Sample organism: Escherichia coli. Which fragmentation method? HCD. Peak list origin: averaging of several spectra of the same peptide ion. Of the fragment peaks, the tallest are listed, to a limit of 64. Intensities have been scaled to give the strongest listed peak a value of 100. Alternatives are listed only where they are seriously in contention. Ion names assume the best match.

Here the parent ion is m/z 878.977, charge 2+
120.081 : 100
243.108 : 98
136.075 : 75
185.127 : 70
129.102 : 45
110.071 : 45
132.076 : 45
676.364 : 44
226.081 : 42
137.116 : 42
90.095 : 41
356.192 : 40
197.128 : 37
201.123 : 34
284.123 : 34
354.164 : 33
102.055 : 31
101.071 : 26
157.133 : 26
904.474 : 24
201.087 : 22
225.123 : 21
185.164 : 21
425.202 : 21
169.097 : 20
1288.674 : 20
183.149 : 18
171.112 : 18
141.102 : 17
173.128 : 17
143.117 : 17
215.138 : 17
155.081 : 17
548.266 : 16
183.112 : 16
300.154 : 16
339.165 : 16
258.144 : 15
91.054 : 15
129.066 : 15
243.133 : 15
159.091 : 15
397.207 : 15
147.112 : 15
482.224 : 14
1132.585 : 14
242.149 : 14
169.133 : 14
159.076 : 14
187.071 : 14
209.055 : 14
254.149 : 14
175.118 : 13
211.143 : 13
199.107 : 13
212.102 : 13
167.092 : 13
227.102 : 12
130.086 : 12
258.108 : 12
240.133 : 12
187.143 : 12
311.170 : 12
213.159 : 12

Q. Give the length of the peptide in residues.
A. 16 residues long.

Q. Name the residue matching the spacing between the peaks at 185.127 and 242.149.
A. For a gap of 57.022, the match is glycine (G), with residue mass 57.021.

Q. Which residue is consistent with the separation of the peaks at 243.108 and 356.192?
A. Observed 113.084, residue mass 113.084, matched to leucine or isoleucine (L/I).

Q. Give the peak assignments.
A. 185.127 y1 +R[+10.0083] | 242.149 y2 +G | 676.364 y6 | 904.474 y8 +ID | 1132.585 y10 +LD | 1288.674 y12 +GV | 243.108 b2 +NQ | 356.192 b3 +I | 225.123 y2-NH3 | 226.081 b2-NH3 | 339.165 b3-NH3 | 101.071 Q immonium | 120.081 F immonium

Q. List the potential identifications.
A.
1. NQIIGVLDIDSTVFGR[+10.0083]	confident, 99%

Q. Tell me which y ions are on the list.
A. y1, y2, y6, y8, y10 and y12.

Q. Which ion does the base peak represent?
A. m/z 120.081 is labelled F immonium, which refers to the immonium ion of phenylalanine.

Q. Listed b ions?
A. b2 and b3.